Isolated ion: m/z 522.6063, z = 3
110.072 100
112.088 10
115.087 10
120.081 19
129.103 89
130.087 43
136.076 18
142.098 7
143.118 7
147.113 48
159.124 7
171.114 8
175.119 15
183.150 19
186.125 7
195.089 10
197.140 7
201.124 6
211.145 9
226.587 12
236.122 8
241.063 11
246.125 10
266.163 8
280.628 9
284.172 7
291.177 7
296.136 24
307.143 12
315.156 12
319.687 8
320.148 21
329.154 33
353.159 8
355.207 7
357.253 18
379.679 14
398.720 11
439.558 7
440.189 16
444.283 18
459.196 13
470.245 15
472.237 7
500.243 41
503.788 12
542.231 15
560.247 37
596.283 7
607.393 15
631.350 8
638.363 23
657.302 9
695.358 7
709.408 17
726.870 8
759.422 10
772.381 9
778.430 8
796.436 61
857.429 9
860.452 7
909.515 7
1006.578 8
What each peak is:
147.113,y1 +K
357.253,y3 +PL
444.283,y4 +S
291.177,y5++ +H
638.363,y6 +G
319.687,y6++
709.408,y7 +A
355.207,y7++
796.436,y8 +S
398.720,y8++
909.515,y9 +I
1006.578,y10 +P
503.788,y10++
296.136,b3 +TGH
459.196,b4 +Y
560.247,b5 +T
280.628,b5++
657.302,b6 +P
329.154,b6++
857.429,b8 +IS
129.103,y1-H2O
130.087,y1-NH3
778.430,y8-H2O
695.358,y13-H2O++
542.231,b5-H2O
320.148,b6-H2O++
596.283,b12-H2O++
183.150,int PI-CO
195.089,int GH
201.124,int IS
211.145,int PI
353.159,int SAGH
110.072,imm H
136.076,imm Y
Top candidate: TGHYTPISAGHSPLK
Assignment confidence: 99%
Modifications: none
Elemental formula: C70H108N20O21
Calculated mass: 1564.7998 Da
Mass error: -1.7 ppm
Intensity explained: 69%
Bond coverage: 11 of 14
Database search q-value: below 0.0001
Stretches of unproven order: T1-H3, P13-L14

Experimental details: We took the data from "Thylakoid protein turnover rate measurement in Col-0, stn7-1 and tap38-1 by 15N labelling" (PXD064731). The sample comes from Arabidopsis thaliana. Sample conditions: strain: Col-0; genotype: wild type; treatment: 15N metabolic labelling. Protein cleavage by trypsin. The instrument was Orbitrap Exploris 240, and the fragmentation method was HCD.